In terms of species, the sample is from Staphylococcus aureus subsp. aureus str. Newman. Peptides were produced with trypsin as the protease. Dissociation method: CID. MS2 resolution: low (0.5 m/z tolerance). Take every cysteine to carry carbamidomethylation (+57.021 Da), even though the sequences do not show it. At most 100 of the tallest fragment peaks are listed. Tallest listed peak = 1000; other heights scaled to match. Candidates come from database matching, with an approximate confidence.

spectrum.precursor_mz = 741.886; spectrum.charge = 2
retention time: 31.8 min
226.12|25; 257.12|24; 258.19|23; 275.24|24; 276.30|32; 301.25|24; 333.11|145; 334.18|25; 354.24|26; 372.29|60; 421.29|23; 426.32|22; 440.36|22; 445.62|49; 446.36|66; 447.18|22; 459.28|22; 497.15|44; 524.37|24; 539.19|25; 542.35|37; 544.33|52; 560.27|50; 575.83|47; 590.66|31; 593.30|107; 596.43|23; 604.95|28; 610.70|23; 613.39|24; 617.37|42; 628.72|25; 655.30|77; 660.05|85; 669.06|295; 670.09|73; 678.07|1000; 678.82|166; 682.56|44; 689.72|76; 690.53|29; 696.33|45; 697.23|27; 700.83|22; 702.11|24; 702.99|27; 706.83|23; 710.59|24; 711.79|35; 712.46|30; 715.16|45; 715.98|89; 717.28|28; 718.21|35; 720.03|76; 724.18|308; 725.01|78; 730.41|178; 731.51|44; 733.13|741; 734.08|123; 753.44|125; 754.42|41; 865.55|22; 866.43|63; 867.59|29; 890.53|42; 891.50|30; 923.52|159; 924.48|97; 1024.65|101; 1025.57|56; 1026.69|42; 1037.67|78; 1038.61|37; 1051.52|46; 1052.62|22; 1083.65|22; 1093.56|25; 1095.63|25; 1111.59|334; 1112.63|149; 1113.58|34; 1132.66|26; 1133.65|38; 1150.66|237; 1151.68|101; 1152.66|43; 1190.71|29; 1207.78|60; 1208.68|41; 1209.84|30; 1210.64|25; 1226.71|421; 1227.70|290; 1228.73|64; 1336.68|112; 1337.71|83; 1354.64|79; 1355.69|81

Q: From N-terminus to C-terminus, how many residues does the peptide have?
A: 13 residues in total.

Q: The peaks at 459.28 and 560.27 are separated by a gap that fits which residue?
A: The interval measures 100.99 and matches threonine (T), residue mass 101.05.

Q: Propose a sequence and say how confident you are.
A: KKDSTGICFIGEK
P(correct): 0.99

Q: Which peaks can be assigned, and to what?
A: 276.30 [y2]; 333.11 [y3]; 354.24 [b3-H2O]; 372.29 [b3]; 446.36 [y4]; 447.18 [y4 M+1]; 459.28 [b4]; 542.35 [b5-H2O]; 560.27 [b5]; 593.30 [y5]; 617.37 [b6]; 660.05 [b12-H2O 2+]; 669.06 [b12 2+ or y12-H2O 2+]; 678.07 [y12 2+]; 712.46 [b7-H2O]; 730.41 [b7]; 731.51 [b7 M+1]; 733.13 [prec-H2O 2+]; 753.44 [y6]; 754.42 [y6 M+1]; 866.43 [y7]; 867.59 [y7 M+1]; 890.53 [b8]; 891.50 [b8 M+1]; 923.52 [y8]; 924.48 [y8 M+1]; 1024.65 [y9]; 1025.57 [y9 M+1]; 1037.67 [b9]; 1038.61 [b9 M+1]; 1093.56 [y10-H2O]; 1111.59 [y10]; 1112.63 [y10 M+1]; 1132.66 [b10-H2O]; 1133.65 [b10-NH3]; 1150.66 [b10]; 1151.68 [b10 M+1]; 1190.71 [b11-NH3]; 1207.78 [b11]; 1226.71 [y11]; 1227.70 [y11 M+1]; 1336.68 [b12]; 1354.64 [y12]; 1355.69 [y12 M+1]

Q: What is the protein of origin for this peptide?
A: tRNA-specific 2-thiouridylase MnmA (mnmA, A6QHG3), residues 192 to 204.